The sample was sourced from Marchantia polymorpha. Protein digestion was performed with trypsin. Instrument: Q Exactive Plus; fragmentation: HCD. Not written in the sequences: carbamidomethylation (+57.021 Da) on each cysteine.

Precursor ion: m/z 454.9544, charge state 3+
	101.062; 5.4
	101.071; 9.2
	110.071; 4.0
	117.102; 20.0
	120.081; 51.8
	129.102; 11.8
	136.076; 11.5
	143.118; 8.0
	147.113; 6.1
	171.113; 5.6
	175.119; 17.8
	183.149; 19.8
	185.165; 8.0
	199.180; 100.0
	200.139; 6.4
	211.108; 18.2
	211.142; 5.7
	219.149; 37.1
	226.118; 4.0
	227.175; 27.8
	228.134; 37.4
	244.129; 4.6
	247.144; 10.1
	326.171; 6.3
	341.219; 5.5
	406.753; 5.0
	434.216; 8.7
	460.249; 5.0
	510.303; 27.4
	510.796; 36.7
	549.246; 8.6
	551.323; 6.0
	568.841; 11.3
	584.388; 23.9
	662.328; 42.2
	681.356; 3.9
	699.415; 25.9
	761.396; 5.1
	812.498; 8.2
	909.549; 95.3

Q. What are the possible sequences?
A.
1. LIVQPIDKPALR (prob. 99%)

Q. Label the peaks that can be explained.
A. 101.071 is immonium Q, 175.119 is y1, 183.149 is internal-PI-CO, 199.180 is a2, 200.139 is internal-VQ-CO, 211.142 is internal-PI, 226.118 is internal-QP, 227.175 is b2, 228.134 is internal-VQ, 244.129 is internal-DK, 326.171 is internal-PID, 341.219 is internal-IVQ, 406.753 is y7++, 510.303 is y9-H2O++, 510.796 is y9-NH3++, 568.841 is y10++, 584.388 is y5, 699.415 is y6, 812.498 is y7, 909.549 is y8

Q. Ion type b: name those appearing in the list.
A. b2.

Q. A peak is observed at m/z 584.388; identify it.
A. The ion at m/z 584.388 is y5, corresponding to the last 5 residues (KPALR), charge 1+.

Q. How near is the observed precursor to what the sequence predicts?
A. Compared with the calculated m/z (454.9538), the error amounts to +1.4 ppm.

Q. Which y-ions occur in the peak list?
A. y1, y5, y6, y7, y8 and y10.